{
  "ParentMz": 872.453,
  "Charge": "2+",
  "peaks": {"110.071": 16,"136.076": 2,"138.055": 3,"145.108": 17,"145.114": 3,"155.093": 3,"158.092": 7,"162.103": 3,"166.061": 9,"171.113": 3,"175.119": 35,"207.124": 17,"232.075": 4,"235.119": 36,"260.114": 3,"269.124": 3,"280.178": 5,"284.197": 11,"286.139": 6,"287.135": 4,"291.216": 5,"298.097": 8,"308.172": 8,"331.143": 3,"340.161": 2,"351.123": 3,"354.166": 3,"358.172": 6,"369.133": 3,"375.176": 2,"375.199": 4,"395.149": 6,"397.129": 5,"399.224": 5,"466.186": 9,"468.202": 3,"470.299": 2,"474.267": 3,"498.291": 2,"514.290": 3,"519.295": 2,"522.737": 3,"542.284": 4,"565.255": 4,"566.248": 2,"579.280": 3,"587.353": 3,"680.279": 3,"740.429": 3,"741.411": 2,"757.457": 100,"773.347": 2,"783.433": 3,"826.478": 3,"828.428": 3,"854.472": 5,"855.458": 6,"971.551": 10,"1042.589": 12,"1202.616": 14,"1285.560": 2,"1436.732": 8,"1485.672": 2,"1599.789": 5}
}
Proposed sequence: [iTRAQ4plex]-YPHC[Carbamidomethyl]AVN[Deamidated]GLLVAER, 0.99
Mods: an iTRAQ 4-plex tag on the N-terminus, carbamidomethylation on C4 and deamidation on N7
Calculated monoisotopic mass: 1742.8896 Da
Bond coverage: 10 of 13
Measured neutral mass: 1742.891 Da
Residues whose order the peaks leave open: P2-H3, V6-N7, A12-E13
Peaks accounted for: 110.071 -> H immonium, 136.076 -> Y immonium, 145.108 -> intact tag, 158.092 -> y1-17, 171.113 -> internal AV, 175.119 -> y1, 207.124 -> internal PH-28, 232.075 -> internal C[Carbamidomethyl]A, 235.119 -> internal PH, 280.178 -> a1, 284.197 -> internal GLL, 286.139 -> internal AVN[Deamidated], 287.135 -> y2-17, 298.097 -> internal HC[Carbamidomethyl], 308.172 -> b1, 331.143 -> internal C[Carbamidomethyl]AV, 358.172 -> y3-17, 369.133 -> internal HC[Carbamidomethyl]A, 375.199 -> y3, 395.149 -> internal PHC[Carbamidomethyl], 399.224 -> internal N[Deamidated]GLL, 466.186 -> internal PHC[Carbamidomethyl]A, 468.202 -> internal HC[Carbamidomethyl]AV, 474.267 -> y4, 514.290 -> a3, 522.737 -> b8^2, 542.284 -> b3, 565.255 -> internal PHC[Carbamidomethyl]AV, 579.280 -> b9^2, 587.353 -> y5, 680.279 -> internal PHC[Carbamidomethyl]AVN[Deamidated], 740.429 -> y7-17, 757.457 -> y7, 773.347 -> b5, 854.472 -> y8-18, 855.458 -> y8-17, 971.551 -> y9, 1042.589 -> y10, 1202.616 -> y11, 1436.732 -> y13

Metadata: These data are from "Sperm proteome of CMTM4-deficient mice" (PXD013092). Species: Mus musculus. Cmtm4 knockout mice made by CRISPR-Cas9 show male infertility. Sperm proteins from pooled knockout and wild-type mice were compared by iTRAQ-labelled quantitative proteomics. The sample: material: sperm; itraq mix: Cmtm4 knockout and wild type. The digest was prepared with trypsin. Instrument for these spectra: Q Exactive.